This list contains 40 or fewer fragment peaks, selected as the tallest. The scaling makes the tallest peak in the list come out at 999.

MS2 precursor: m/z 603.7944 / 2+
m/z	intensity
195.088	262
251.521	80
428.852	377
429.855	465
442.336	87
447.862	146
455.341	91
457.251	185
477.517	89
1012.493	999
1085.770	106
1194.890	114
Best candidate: HGFDLLTEM[Oxidation]K
Estimated confidence: low
Could also be: none in contention
Ions assigned: y8 = 1012.49, b2 = 195.09

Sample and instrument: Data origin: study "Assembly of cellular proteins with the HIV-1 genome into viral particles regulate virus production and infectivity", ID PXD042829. Material from Homo sapiens was analysed. Conditions of this sample: strain: Jurkat Flp-In T-REx; material: GFP-trap immunoprecipitate from cell lysate. Digestion protease: trypsin. Instrument | Q Exactive. Processing: isotope clusters collapsed and converted to charge 1; other peaks left as measured.